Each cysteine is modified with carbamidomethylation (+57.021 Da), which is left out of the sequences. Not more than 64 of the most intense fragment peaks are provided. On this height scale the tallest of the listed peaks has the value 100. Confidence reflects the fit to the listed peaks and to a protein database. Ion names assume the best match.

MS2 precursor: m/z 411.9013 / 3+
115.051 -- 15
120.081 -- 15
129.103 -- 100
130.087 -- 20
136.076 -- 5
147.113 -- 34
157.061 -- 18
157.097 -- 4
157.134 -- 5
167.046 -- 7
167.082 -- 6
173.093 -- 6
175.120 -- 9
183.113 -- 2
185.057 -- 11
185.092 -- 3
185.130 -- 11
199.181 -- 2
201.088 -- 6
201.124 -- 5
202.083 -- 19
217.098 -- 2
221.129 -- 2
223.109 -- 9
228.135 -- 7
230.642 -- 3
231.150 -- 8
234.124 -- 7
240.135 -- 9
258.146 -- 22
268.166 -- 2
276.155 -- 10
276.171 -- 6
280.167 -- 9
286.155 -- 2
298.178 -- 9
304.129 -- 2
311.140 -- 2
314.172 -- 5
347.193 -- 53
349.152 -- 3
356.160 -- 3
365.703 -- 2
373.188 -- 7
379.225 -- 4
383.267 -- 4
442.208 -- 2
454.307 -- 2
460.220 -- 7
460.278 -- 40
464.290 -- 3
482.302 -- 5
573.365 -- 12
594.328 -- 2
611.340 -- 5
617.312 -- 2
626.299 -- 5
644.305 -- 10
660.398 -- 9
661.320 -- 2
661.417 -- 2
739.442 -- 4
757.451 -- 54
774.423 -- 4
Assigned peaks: 147.113 y1, 276.155 y2, 347.193 y3, 460.278 y4, 230.642 y4^2, 573.365 y5, 660.398 y6, 757.451 y7, 379.225 y7^2, 202.083 b2, 349.152 b3, 661.320 b6, 774.423 b7, 129.103 y1-H2O, 130.087 y1-NH3, 258.146 y2-H2O, 739.442 y7-H2O, 185.057 b2-NH3, 460.220 b4-NH3, 644.305 b6-NH3, 157.097 internal-PS-CO, 157.134 internal-LA-CO, 167.082 internal-PS-H2O, 173.093 internal-AQ[+0.9840]-CO, 183.113 internal-SL-H2O, 185.092 internal-PS, 185.130 internal-LA, 201.088 internal-AQ[+0.9840], 201.124 internal-SL, 276.171 internal-FK, 280.167 internal-PSL-H2O, 298.178 internal-PSL, 314.172 internal-LAQ[+0.9840], 482.302 internal-PSLLA, 611.340 internal-PSLLAQ[+0.9840], 120.081 imm(F)
Top candidate: SNFKPSLLAQ[+0.9840]K
Chance of being right: 0.99
Molecular formula: C56H92N14O17
Monoisotopic mass: 1232.6765 Da
Bond coverage: 9 of 10
Taxon: Homo sapiens

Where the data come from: The sample originates from Homo sapiens. Proteins were subjected to digestion with trypsin. For these spectra the fragmentation method was HCD.